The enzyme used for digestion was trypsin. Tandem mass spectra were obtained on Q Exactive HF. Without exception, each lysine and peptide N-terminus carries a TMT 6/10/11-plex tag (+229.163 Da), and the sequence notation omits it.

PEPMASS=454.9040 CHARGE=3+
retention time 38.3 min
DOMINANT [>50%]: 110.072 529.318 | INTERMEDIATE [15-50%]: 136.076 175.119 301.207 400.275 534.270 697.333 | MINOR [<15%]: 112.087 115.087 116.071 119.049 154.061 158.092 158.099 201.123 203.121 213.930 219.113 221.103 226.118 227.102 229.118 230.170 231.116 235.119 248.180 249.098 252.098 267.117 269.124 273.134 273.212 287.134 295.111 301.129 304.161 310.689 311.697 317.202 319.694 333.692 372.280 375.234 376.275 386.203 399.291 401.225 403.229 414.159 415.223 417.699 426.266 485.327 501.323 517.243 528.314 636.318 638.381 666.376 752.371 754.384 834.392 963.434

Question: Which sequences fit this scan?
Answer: AVEHYMVER [99%]

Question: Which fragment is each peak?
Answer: 175.119 y1, 304.161 y2, 403.229 y3, 534.270 y4, 697.333 y5, 834.392 y6, 417.699 y6++, 963.434 y7, 301.207 b1, 400.275 b2, 529.318 b3, 666.376 b4, 333.692 b4++, 415.223 b5++, 158.092 y1-NH3, 287.134 y2-NH3, 386.203 y3-NH3, 517.243 y4-NH3, 273.212 a1, 372.280 a2, 501.323 a3, 638.381 a4, 201.123 int. VE-CO, 203.121 int. MV-CO, 229.118 int. VE, 231.116 int. MV, 267.117 int. YM-CO, 273.134 int. HY-CO, 295.111 int. YM, 301.129 int. HY, 110.072 imm H, 112.087 imm R-NH3, 136.076 imm Y, 230.170 tag ion

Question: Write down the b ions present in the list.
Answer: b1, b2, b3, b4 and b5.

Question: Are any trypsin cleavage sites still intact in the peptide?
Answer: No missed sites.